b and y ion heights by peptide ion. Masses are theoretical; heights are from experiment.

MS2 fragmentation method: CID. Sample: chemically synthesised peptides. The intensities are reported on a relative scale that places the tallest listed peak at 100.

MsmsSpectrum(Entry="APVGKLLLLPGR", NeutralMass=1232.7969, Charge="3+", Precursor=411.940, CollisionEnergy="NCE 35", m_z=[165.100, 169.097, 175.119, 221.642, 227.145, 232.140, 268.166, 278.184, 283.687, 325.187, 329.193, 334.726, 340.229, 391.268, 396.771, 442.277, 453.282, 453.313, 455.316, 483.827, 501.839, 530.350, 533.361, 555.361, 566.366, 581.887, 668.445, 679.450, 781.529, 792.534, 905.618], I=[10.3, 8.4, 1.4, 5.4, 6.6, 2.9, 3.9, 1.8, 0.6, 0.6, 100.0, 1.0, 16.2, 0.7, 24.8, 23.0, 75.8, 75.8, 1.3, 26.4, 0.4, 0.1, 94.4, 13.1, 4.4, 14.9, 1.7, 10.2, 0.7, 15.0, 4.7], annotation=["y3++", "b2", "y1", "y4++", "b5++", "y2", "b3", "y5++", "b6++", "b4", "y3", "y6++", "b7++", "y7++", "b8++", "y4", "b5", "b9++", "y8++", "y9++", "b10++", "b11++", "y10++", "y5", "b6", "y11++", "y6", "b7", "y7", "b8", "b9"])

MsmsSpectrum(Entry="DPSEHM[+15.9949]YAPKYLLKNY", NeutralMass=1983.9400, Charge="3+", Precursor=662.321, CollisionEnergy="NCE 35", m_z=[213.087, 269.155, 296.124, 300.119, 357.132, 407.229, 424.219, 429.162, 438.663, 471.276, 474.182, 519.803, 522.708, 537.303, 555.321, 566.221, 586.756, 636.853, 650.387, 668.287, 710.371, 713.256, 724.829, 778.900, 781.371, 813.451, 843.421, 845.419, 876.319, 886.937, 902.440, 935.464, 941.545, 947.356, 1038.598, 1044.409, 1109.635, 1172.504, 1272.699, 1335.567, 1419.734, 1448.651, 1561.736], I=[2.9, 0.1, 28.9, 5.1, 0.9, 5.7, 15.6, 9.8, 3.8, 1.7, 21.0, 47.9, 2.8, 14.9, 10.6, 6.3, 10.5, 13.6, 37.7, 2.9, 21.3, 4.7, 12.8, 84.8, 39.9, 38.5, 38.1, 100.0, 10.1, 52.9, 7.0, 0.4, 3.1, 48.2, 20.1, 1.5, 2.0, 1.4, 0.9, 0.3, 0.8, 1.2, 0.9], annotation=["b2", "y4++", "y2", "b3", "b6++", "y6++", "y3", "b4", "b7++", "y7++", "b8++", "y8++", "b9++", "y4", "y9++", "b5", "b10++", "y10++", "y5", "b11++", "y11++", "b6", "b12++", "y12++", "b13++", "y6", "y13++", "b14++", "b7", "y14++", "b15++", "y15++", "y7", "b8", "y8", "b9", "y9", "b10", "y10", "b11", "y11", "b12", "b13"])

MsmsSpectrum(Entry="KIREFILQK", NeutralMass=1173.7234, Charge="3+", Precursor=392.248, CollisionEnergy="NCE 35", m_z=[147.113, 194.631, 242.186, 251.173, 264.169, 275.171, 324.708, 337.703, 388.255, 389.229, 398.287, 450.787, 467.279, 501.340, 514.816, 523.821, 527.330, 648.408, 674.398, 777.451, 787.482, 900.567], I=[11.1, 1.3, 7.9, 0.9, 2.5, 1.8, 0.9, 1.6, 3.8, 0.5, 0.4, 15.1, 13.1, 6.0, 24.2, 100.0, 0.3, 3.0, 0.4, 0.4, 1.6, 1.6], annotation=["y1", "y3++", "b2", "y4++", "b4++", "y2", "y5++", "b5++", "y3", "y6++", "b3", "b7++", "y7++", "y4", "b8++", "y8++", "b4", "y5", "b5", "y6", "b6", "b7"])

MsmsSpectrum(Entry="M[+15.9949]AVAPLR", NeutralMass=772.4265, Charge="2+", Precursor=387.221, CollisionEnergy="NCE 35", m_z=[175.119, 219.080, 278.184, 288.203, 313.703, 318.148, 389.185, 456.293, 486.238, 555.361, 599.322, 626.398], I=[23.9, 40.4, 3.6, 13.6, 1.9, 65.6, 0.1, 100.0, 3.6, 64.3, 2.2, 33.3], annotation=["y1", "b2", "y5++", "y2", "y6++", "b3", "b4", "y4", "b5", "y5", "b6", "y6"])

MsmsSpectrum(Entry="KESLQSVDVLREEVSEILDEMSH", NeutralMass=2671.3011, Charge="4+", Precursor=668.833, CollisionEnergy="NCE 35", m_z=[243.109, 252.100, 258.145, 293.663, 309.613, 337.179, 345.177, 366.155, 374.149, 386.714, 419.238, 422.697, 444.227, 458.261, 462.253, 487.218, 493.761, 503.192, 505.267, 525.244, 530.734, 550.303, 562.938, 567.300, 580.269, 586.320, 595.961, 610.314, 618.219, 628.354, 634.303, 667.326, 673.352, 685.704, 692.875, 696.337, 724.046, 731.303, 757.396, 772.420, 787.362, 805.728, 806.931, 810.740, 839.751, 844.387, 848.743, 850.447, 887.447, 893.438, 914.968, 950.951, 971.510, 973.430, 986.515, 1000.486, 1028.052, 1044.002, 1060.462, 1085.566, 1099.599, 1150.087, 1159.530, 1164.573, 1288.573], I=[1.5, 0.1, 0.1, 0.1, 0.4, 0.1, 0.1, 4.8, 2.9, 0.4, 0.1, 2.9, 0.5, 0.4, 0.2, 0.6, 1.2, 7.0, 3.3, 0.2, 1.4, 1.9, 0.3, 2.4, 0.6, 0.7, 0.4, 4.5, 49.1, 2.3, 0.3, 0.1, 0.5, 7.7, 0.7, 0.4, 2.0, 31.7, 6.9, 0.6, 0.7, 0.4, 29.6, 4.7, 7.1, 6.6, 0.8, 7.4, 0.6, 0.4, 100.0, 2.4, 69.8, 2.7, 0.3, 0.1, 3.7, 0.3, 0.9, 1.3, 0.1, 2.2, 0.2, 0.1, 0.1], annotation=["y2", "y4++", "b2", "b5++", "y5++", "b6++", "b3", "y6++", "y3", "b7++", "b11+++", "y7++", "b8++", "b4", "b12+++", "y8++", "b9++", "y4", "b13+++", "y13+++", "y9++", "b10++", "y14+++", "b15+++", "y10++", "b5", "y15+++", "b16+++", "y5", "b11++", "y16+++", "y17+++", "b6", "b18+++", "b12++", "y18+++", "b19+++", "y6", "b13++", "b7", "y13++", "y21+++", "b14++", "b21+++", "b22+++", "y7", "y22+++", "b15++", "b8", "y15++", "b16++", "y16++", "b17++", "y8", "b9", "y17++", "b18++", "y18++", "y9", "b19++", "b10", "b20++", "y10", "y20++", "y11"])